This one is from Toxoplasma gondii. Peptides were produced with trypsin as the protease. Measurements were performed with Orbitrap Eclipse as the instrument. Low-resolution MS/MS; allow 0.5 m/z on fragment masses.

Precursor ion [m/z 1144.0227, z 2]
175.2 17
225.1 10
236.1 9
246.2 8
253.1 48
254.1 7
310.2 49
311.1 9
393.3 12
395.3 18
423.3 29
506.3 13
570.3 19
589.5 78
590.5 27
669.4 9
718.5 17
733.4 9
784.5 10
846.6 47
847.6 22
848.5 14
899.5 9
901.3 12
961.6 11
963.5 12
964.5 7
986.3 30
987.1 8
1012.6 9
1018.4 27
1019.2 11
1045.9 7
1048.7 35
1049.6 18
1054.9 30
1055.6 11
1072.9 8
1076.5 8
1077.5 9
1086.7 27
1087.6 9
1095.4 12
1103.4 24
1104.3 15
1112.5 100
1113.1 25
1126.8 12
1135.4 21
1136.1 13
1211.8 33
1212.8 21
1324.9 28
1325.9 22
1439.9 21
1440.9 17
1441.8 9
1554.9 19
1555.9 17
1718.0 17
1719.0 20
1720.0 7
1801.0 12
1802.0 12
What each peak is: 175.2 [y1 +R], 246.2 [y2 +A], 393.3 [y3 +F], 589.5 [y5 +PV], 718.5 [y6 +E], 846.6 [y7 +K], 961.6 [y8 +D], 1048.7 [y9 +S], 1211.8 [y10 +Y], 1324.9 [y11 +L], 1439.9 [y12 +D], 1554.9 [y13 +D], 1718.0 [y14 +Y], 1018.4 [y17(2+) +GLM[+15.9949]], 1086.7 [y18(2+) +H], 253.1 [b2 +DH], 310.2 [b3 +G], 423.3 [b4 +L], 570.3 [b5 +M[+15.9949]], 733.4 [b6 +Y], 963.5 [b8 +DD], 1076.5 [b9 +L], 236.1 [b2-17], 225.1 [a2], 395.3 [a4], 1135.4 [p-18(2+)], 590.5 [y5+i], 847.6 [y7+i], 964.5 [b8+i], 1049.6 [y9+i], 1212.8 [y10+i], 1325.9 [y11+i], 1440.9 [y12+i], 1555.9 [y13+i], 1719.0 [y14+i]
Putative IDs:
1) DHGLM[+15.9949]YDDLYSDKEPVFAR 99%
Modified residues: oxidation on M5
Molecular formula: C101H147N25O34S
Calculated mass: 2286.0263 Da
Precursor error: +2.0 ppm
Share of listed intensity explained: 64%
Cleavages seen: 17 of 18
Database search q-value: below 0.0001
Organism: Toxoplasma gondii
Residues the ladder does not order: P15-V16